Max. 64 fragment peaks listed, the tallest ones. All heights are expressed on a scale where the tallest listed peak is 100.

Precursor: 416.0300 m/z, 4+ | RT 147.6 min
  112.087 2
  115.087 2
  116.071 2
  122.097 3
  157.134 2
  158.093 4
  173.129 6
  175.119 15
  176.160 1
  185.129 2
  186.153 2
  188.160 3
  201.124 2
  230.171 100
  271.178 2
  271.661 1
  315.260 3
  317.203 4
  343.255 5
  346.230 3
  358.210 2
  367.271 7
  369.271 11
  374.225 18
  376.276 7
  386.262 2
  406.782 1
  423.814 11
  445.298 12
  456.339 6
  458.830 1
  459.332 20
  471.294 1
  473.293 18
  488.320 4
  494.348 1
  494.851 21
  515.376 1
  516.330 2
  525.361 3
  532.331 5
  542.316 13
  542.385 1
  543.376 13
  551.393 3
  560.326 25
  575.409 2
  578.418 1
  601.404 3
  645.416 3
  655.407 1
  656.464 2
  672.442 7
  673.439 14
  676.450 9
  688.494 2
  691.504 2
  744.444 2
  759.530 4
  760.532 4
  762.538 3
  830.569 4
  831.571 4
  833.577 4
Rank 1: [TMT6plex]-SGVSLAALK[TMT6plex]K[TMT6plex]
Probability: 99%
Modifications: a TMT 6/10/11-plex tag on the N-terminus, a TMT 6/10/11-plex tag on K9 and a TMT 6/10/11-plex tag on K10
Elemental formula: C67[13C]12H140N15[15N]3O19
Monoisotopic mass: 1660.0856 Da
Bonds covered: 9 of 9
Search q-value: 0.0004
Precursor neutral mass: 1660.091 Da
Residues the ladder does not order: none
Fragment assignments: 230.171 -> whole tag; 317.203 -> b1; 346.230 -> a2; 367.271 -> y2^2; 374.225 -> b2; 376.276 -> y1; 423.814 -> y3^2; 445.298 -> a3; 459.332 -> y4^2; 473.293 -> b3; 494.851 -> y5^2; 532.331 -> a4; 542.316 -> b4-H2O; 542.385 -> int. ALK[TMT6plex]; 551.393 -> y6^2; 560.326 -> b4; 744.444 -> b6

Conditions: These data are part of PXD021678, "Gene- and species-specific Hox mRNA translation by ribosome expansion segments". This one is from Mus musculus. Sample conditions: strain: C3H/10T1/2; material: cell lysate; extract: 4xS1m aptamer RNA pulldown, RNase A eluate. Protease: trypsin. Spectra from LTQ Orbitrap Elite, fragmentation method HCD.